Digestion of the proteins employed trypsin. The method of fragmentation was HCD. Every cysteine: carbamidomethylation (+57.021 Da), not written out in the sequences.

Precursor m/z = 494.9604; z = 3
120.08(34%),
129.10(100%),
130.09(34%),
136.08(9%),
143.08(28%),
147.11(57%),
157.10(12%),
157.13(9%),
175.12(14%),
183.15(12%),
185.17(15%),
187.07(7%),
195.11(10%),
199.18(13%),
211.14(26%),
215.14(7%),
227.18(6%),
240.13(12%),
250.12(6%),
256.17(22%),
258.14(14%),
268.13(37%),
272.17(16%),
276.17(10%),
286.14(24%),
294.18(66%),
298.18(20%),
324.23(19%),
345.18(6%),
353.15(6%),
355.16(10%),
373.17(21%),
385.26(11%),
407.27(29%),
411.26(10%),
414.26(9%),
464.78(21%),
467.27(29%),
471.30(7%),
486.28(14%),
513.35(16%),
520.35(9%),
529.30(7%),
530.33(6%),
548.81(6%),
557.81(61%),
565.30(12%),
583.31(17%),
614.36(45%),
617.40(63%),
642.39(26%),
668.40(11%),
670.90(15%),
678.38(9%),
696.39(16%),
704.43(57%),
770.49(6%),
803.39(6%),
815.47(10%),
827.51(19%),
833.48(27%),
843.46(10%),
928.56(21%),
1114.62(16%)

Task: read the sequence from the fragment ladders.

The precursor at m/z 494.9604, charge 3+, has a neutral mass of 1481.859 Da.

y series, reading in from the C-terminus, initial value water plus a proton (19.018):
y1 175.12: +156.10 = R
y2 272.17: +97.05 = P
y3 385.26: +113.09 = L/I
y4 513.35: +128.09 = K
y5 642.39: +129.04 = E
y6 770.49: +128.10 = K
y7 827.51: +57.02 = G
y8 928.56: +101.05 = T
y ion 1114.62: +186.06 = possibly W, or A + D, or E + G (order not shown)
Spacing between the final y ion and MH+: 368.25 = a stretch that the mass alone does not identify

Reading from the N-terminal end, the b series starts at a proton (1.007):
b ion 143.08: +142.07 = maybe A + A
b ion 256.17: +113.09 = L/I

Between the cleavages of b 256.17 and y 1114.62, by the precursor mass: 113.08 = L/I

The steps fix <142.07>LL<186.06>TGKEKLPR, where a mass stands for residues that they leave open. Leu and Ile weigh the same, so both are written L.

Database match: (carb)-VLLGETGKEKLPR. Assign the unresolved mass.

142.07: (carb)-V, 142.074 by calculation
186.06: GE, 186.064 by calculation
Whole peptide: calculated 1481.857 Da, measured 1481.859.

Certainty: 99%
Annotation: b1 143.08 | y1 175.12 | b2 256.17 | y2 272.17 | y3 385.26 | y7^2 414.26 | y8^2 464.78 | y4 513.35 | y9^2 529.30 | y10-H2O^2 548.81 | y10^2 557.81 | y11^2 614.36 | y5 642.39 | y12^2 670.90 | y6 770.49 | y7 827.51 | y8 928.56 | y10 1114.62